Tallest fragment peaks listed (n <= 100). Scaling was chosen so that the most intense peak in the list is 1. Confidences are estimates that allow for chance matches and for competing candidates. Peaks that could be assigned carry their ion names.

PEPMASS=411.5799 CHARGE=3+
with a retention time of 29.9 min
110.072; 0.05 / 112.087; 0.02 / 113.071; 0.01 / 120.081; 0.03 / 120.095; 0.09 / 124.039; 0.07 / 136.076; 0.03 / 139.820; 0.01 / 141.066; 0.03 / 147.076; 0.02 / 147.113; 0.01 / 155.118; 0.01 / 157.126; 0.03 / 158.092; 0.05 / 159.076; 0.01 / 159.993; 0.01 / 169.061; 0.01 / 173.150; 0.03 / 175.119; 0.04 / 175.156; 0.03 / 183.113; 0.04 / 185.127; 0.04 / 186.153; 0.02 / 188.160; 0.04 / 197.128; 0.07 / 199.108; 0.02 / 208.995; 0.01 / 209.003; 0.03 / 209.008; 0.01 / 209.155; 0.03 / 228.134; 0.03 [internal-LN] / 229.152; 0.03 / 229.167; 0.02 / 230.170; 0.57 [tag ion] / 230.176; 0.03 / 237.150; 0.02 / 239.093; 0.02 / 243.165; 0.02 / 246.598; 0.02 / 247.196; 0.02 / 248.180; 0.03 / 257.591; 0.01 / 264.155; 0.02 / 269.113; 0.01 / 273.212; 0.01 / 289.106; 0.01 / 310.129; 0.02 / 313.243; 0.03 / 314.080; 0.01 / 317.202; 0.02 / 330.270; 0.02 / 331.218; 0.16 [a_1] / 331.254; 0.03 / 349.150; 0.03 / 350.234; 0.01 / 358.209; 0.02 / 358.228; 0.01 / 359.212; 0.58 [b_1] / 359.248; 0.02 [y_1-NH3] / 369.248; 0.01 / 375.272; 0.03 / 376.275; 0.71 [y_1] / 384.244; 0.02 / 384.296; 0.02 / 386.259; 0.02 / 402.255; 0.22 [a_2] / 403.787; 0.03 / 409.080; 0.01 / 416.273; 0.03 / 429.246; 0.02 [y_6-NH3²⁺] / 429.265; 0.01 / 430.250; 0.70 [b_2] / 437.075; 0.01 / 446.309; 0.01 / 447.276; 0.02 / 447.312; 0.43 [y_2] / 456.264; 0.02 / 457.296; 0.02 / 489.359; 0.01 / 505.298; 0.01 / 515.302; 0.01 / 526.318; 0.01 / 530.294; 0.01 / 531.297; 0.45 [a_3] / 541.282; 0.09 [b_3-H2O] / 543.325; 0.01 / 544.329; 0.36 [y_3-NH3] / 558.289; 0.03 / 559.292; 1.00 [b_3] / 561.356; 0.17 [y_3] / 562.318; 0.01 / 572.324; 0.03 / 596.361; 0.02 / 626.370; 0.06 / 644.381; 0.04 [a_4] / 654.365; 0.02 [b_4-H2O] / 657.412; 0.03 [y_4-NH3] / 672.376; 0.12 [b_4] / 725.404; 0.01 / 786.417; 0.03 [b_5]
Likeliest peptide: (tmt)-EAELNAK(tmt) (confident)
Modified residues: a TMT 6/10/11-plex tag on the N-terminus and a TMT 6/10/11-plex tag on K7 | Monoisotopic mass: 1231.7178 Da | Error: +0.1 ppm | Backbone bonds with an ion: 6 of 6 | Observed mass: 1231.718 Da | Residues the ladder does not order: none

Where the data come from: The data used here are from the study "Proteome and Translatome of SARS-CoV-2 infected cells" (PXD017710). organism=Homo sapiens. Experimental condition: run type: fraction series; material: cells; fraction: 2. Proteolysis was carried out with trypsin. How were the spectra acquired? On Q Exactive HF, using HCD.